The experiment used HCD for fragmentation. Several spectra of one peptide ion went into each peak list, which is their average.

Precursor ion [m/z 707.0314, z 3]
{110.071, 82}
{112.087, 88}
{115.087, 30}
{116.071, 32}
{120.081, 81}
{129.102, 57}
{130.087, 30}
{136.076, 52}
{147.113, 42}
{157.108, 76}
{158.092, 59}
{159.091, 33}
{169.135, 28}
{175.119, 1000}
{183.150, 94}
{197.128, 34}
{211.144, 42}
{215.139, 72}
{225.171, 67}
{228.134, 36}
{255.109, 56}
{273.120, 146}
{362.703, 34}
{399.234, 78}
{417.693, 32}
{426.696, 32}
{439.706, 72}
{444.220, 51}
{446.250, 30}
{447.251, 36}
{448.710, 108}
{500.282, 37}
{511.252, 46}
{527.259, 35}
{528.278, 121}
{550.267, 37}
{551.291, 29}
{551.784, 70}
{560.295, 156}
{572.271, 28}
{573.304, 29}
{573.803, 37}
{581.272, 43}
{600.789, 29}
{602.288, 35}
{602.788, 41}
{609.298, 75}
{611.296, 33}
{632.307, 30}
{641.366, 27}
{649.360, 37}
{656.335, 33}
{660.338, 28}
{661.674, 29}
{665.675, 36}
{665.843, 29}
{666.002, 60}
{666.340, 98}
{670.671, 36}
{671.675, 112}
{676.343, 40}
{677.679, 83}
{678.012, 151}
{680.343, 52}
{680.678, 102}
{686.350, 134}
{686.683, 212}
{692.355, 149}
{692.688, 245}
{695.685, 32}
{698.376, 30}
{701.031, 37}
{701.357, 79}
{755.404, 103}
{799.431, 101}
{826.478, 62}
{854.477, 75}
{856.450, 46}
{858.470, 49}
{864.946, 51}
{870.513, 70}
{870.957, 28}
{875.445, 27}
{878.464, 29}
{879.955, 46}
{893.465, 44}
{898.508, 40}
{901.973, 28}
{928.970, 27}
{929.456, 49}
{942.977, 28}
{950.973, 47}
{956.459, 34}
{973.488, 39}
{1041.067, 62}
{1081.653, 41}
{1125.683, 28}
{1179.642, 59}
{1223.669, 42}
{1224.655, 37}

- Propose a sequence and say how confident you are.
  RIEELTGVPIDIISTGPDR plus a potassium ion in place of a proton (+37.956 Da), site not determined [0.99]

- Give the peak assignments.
  y1 175.12, y4 444.22, y6 632.31, y8 858.47, y11(2+) 611.30, b3 399.23, b4 528.28, b5 641.37, b7 799.43, b8 898.51, y1-18 157.11, y1-17 158.09, y2-17 273.12, y5-18 527.26, y11-18(2+) 602.29, y11-17(2+) 602.79, y13-18(2+) 680.34, y18-17(2+) 973.49, b4-17 511.25, b6-18(2+) 362.70, a4 500.28, a8 870.51, p-18(3+) 701.03, p-17(3+) 701.36, imm R-17 112.09

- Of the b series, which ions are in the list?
  b3, b4, b5, b7 and b8.

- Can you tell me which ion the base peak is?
  m/z: 175.119 | Ion: y1 | Description: the last residue (R), charge 1+

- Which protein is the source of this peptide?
  Adenylosuccinate synthetase (purA, P0A7D4), residues 402 to 420.